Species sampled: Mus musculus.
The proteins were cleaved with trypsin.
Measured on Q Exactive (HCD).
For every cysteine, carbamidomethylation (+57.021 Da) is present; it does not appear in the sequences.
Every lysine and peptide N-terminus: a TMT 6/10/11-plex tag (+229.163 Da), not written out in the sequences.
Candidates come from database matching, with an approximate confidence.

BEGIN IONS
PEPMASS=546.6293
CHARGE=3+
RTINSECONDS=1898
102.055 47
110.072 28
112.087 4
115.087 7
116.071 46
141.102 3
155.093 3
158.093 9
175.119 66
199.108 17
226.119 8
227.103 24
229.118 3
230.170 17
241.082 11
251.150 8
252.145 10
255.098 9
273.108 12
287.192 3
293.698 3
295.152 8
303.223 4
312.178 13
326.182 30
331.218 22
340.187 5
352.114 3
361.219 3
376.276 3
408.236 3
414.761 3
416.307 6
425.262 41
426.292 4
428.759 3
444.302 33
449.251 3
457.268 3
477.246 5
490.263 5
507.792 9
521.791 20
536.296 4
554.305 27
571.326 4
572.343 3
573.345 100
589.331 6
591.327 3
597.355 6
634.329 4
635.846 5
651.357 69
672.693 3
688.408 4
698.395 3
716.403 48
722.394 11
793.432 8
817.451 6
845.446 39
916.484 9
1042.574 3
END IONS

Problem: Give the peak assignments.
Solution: 175.119 y1 +R, 312.178 y2 +H, 425.262 y3 +I, 554.305 y4 +E, 651.357 y5 +P, 326.182 y5 2+, 722.394 y6 +A, 793.432 y7 +A, 331.218 b1 +T, 444.302 b2 +I, 573.345 b3 +E, 716.403 b4 +E[+14.0157], 845.446 b5 +E, 916.484 b6 +A, 158.093 y1-NH3, 295.152 y2-NH3, 408.236 y3-NH3, 536.296 y4-H2O, 634.329 y5-NH3, 426.292 b2-H2O, 698.395 b4-H2O, 303.223 a1, 416.307 a2, 688.408 a4, 817.451 a5, 199.108 int. PE-CO, 227.103 int. PE, 251.150 int. IH, 255.098 int. EE[+14.0157]-H2O, 273.108 int. EE[+14.0157], 340.187 int. PEI, 477.246 int. PEIH, 102.055 Imm-E, 110.072 Imm-H, 112.087 Imm-R-NH3, 230.170 cleaved tag

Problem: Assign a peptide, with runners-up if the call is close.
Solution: TIEE[+14.0157]EAAPEIHR
Confidence: highly likely
Alternatives: none in contention

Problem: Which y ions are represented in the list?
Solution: y1, y2, y3, y4, y5, y6 and y7.

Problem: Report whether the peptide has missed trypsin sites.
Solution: No missed cleavages.

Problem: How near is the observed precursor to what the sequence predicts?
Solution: Computed m/z 546.6281, giving +2.3 ppm error.

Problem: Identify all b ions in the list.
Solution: b1, b2, b3, b4, b5 and b6.